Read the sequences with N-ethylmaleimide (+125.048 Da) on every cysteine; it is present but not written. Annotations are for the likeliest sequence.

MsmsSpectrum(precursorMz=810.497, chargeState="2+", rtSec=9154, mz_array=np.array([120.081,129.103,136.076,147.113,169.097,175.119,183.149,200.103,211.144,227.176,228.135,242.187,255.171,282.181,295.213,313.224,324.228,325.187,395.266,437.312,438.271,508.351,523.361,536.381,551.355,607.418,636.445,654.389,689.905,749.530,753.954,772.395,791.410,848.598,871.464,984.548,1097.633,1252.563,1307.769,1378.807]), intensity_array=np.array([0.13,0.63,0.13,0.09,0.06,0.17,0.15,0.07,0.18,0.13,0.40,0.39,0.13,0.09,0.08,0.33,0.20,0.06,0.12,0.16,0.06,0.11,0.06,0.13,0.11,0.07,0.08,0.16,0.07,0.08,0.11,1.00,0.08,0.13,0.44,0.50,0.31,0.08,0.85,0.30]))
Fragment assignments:
175.12	y(1) +R
772.40	y(7)
871.46	y(8) +V
984.55	y(9) +I
1097.63	y(10) +I
1307.77	y(12) +PI
654.39	y(12)++
1378.81	y(13) +A
689.91	y(13)++
753.95	y(14)++ +K
242.19	b(2) +IK
313.22	b(3) +A
523.36	b(5) +PI
636.45	b(6) +I
749.53	b(7) +I
848.60	b(8) +V
295.21	b(3)-H2O
169.10	int. AP
183.15	int. PI-CO
211.14	int. PI
227.18	int. II
282.18	int. API
324.23	int. PII
395.27	int. APII
437.31	int. PIII
536.38	int. PIIIV
Possible identities:
#1 IKAPIIIVPIGSQDR (99%)
Modifications: none
Protein match: Intermembrane lipid transfer protein Vps13 (Vps13, A1Z713)
Protein positions: 1255-1269
Precursor neutral mass: 1618.979 Da
Stretches of unproven order: P4-I5, P9-D14

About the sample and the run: The sample originates from Drosophila melanogaster. Digestion enzyme: trypsin. Instrument = Q Exactive Plus; fragmentation = HCD.